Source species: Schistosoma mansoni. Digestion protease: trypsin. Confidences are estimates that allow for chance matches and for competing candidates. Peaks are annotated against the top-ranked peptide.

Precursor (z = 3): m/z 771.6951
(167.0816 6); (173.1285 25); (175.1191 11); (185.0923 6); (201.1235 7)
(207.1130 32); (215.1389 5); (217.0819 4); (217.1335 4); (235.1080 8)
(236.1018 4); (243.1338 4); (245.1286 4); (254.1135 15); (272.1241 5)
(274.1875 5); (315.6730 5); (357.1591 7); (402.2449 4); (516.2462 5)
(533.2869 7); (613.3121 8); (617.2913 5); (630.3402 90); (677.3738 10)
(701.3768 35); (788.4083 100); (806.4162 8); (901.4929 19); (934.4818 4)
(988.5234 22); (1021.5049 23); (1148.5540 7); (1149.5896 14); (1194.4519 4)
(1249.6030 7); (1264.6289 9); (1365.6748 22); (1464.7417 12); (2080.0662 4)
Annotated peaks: 175.1191 is y1; 274.1875 is y2; 402.2449 is y3; 533.2869 is y4; 630.3402 is y5; 315.6730 is y5²⁺; 701.3768 is y6; 788.4083 is y7; 901.4929 is y8; 988.5234 is y9; 1148.5540 is y10; 1249.6030 is y11; 201.1235 is b2; 613.3121 is y5-NH3; 173.1285 is a2; 167.0816 is PS-H2O internal; 185.0923 is PS internal; 217.1335 is PF-CO internal; 245.1286 is PF internal; 254.1135 is PSS-H2O internal; 272.1241 is PSS internal; 357.1591 is PMQ internal; 516.2462 is PSSPF internal; 617.2913 is PSSPFT internal
Candidate: SLPSSPFTSC(cam)TC(cam)SLSAPMQVR
ID confidence: 0.99
Chemical formula: C96H157N27O33S3
Share of listed intensity explained: 71%
Bond coverage: 12 of 20
Taxon: Schistosoma mansoni
Residues whose order the peaks leave open: S1-L2, P3-C10
Another precursor seems to contribute: SFGTTLEIVTDKSQEGAQFVR (3+), giving 235.1080 is b2; 677.3738 is y6; 806.4162 is y7; 1021.5049 is y9; 1264.6289 is y11; 1365.6748 is y12; 1464.7417 is y13